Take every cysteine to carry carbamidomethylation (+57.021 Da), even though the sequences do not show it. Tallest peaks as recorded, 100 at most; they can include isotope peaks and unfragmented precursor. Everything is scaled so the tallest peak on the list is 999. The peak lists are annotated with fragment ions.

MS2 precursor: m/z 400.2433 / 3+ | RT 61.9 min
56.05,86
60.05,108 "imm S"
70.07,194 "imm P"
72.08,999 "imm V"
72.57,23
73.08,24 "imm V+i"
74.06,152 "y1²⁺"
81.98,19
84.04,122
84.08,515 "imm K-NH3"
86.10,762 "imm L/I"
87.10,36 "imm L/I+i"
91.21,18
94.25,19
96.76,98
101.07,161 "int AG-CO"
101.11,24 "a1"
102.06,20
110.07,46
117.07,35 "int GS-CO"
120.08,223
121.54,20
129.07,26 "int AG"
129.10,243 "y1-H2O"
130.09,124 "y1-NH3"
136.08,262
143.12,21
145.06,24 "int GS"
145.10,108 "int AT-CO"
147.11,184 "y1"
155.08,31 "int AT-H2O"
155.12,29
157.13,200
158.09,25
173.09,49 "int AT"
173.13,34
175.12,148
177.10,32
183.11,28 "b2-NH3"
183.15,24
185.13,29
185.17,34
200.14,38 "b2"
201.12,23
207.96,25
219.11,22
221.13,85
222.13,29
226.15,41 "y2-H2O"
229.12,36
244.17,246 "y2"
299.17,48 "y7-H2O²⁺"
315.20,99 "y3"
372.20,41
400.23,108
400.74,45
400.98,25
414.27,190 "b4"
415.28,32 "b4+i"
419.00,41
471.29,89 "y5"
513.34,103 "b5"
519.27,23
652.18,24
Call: KATLVAGSGVAPK, 0.99
Modifications: none; Chemical formula: C53H95N15O16; Error: -0.0 ppm; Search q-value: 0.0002; Measured neutral mass: 1197.708 Da; Residues the ladder does not order: K1-A2, T3-L4, A6-S8, G9-V10

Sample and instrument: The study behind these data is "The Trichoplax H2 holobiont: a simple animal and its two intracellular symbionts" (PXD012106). Biological source: Trichoplax sp. H2. The sample: material: whole animals. The protease used was trypsin. Precursors were fragmented using HCD; instrument: Q Exactive.